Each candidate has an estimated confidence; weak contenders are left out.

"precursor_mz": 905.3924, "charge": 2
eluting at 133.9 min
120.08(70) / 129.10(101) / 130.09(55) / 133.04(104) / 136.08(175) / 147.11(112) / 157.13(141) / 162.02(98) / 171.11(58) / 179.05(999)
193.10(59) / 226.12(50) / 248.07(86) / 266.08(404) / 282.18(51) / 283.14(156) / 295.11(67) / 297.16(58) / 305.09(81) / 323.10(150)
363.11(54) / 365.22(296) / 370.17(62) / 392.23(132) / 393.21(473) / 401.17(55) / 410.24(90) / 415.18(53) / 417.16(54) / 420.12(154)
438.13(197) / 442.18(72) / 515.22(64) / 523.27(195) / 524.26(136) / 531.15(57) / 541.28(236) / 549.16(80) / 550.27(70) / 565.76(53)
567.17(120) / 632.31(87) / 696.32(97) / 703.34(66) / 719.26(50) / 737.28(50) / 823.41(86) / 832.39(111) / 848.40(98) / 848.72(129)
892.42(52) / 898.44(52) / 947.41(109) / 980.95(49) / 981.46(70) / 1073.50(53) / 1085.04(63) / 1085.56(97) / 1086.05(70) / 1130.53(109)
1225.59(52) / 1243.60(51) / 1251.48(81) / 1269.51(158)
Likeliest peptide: QPAIMPGQSYGLEDGSC[+57.0215], confident
Mods: carbamidomethylation on C17
Elemental formula: C75H116N20O28S2
Calculated monoisotopic mass: 1808.7709 Da
Mass error: -0.4 ppm
Intensity explained: 63%
Source protein: Heterogeneous nuclear ribonucleoprotein L (HNRNPL, P14866)
Location: 456-472
Taxon: Homo sapiens
Neutral mass: 1808.770 Da
Fragment ions: 133.04 = imm(C(cam)); 136.08 = imm(Y); 171.11 = internal GL; 179.05 = y1; 226.12 = b2; 248.07 = y2-H2O; 266.08 = y2; 282.18 = internal PAI; 283.14 = internal PGQ; 297.16 = b3; 305.09 = y3-H2O; 323.10 = y3; 370.17 = internal PGQS; 392.23 = b4-H2O; 393.21 = b4-NH3; 410.24 = b4; 415.18 = internal GLED; 420.12 = y4-H2O; 438.13 = y4; 523.27 = b5-H2O; 524.26 = b5-NH3; 541.28 = b5; 549.16 = y5-H2O; 567.17 = y5; 719.26 = y7-H2O; 737.28 = y7; 823.41 = b8; 1130.53 = b11; 1225.59 = b12-H2O; 1269.51 = y12

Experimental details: In terms of species, the sample is from Homo sapiens. Conditions of this sample: material: colorectal tissue, microdissected cells (FFPE); clinical group: cancer. Fragmentation was carried out by HCD.